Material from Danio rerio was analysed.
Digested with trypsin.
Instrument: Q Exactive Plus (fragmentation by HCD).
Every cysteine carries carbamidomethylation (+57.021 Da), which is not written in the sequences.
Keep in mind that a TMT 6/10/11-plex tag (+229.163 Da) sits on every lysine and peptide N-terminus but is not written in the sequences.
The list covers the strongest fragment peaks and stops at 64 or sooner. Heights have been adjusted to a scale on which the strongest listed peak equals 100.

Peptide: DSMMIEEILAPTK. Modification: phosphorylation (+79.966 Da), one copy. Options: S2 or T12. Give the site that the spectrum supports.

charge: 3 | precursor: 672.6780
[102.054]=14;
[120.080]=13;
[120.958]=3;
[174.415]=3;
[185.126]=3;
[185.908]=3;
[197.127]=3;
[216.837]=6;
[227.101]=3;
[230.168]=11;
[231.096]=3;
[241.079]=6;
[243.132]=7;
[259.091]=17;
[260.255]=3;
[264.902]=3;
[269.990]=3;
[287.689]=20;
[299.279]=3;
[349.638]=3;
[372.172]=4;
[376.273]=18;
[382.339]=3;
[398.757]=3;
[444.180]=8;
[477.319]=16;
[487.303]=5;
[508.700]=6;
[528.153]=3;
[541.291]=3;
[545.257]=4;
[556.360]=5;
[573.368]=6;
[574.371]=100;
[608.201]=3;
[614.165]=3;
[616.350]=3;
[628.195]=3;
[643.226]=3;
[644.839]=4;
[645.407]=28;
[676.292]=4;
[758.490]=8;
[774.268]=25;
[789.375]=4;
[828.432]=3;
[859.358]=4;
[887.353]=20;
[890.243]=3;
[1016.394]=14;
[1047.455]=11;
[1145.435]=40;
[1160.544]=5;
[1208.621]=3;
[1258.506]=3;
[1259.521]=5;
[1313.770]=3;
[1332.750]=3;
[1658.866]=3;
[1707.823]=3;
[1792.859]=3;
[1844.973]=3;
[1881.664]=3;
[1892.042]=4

The modification resides on S2; written in full, DS[Phospho]MMIEEILAPTK. y3+ at 574.371, y4+ at 645.407 and b7+ at 1145.435 will fit S2 but will not fit T12.

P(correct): 99%
Peak assignments: 376.273 -> y1+, 477.319 -> y2+, 574.371 -> y3+, 287.689 -> y3++, 645.407 -> y4+, 758.490 -> y5+, 643.226 -> b3+, 774.268 -> b4+, 887.353 -> b5+, 1016.394 -> b6+, 1145.435 -> b7+, 1258.506 -> b8+, 556.360 -> y3-H2O+, 545.257 -> b3-H3PO4+, 676.292 -> b4-H3PO4+, 789.375 -> b5-H3PO4+, 1047.455 -> b7-H3PO4+, 1160.544 -> b8-H3PO4+, 859.358 -> a5+, 185.126 -> LA internal, 231.096 -> EE-CO internal, 241.079 -> EE-H2O internal, 243.132 -> IE internal, 259.091 -> EE internal, 372.172 -> IEE internal, 102.054 -> E immonium, 230.168 -> intact tag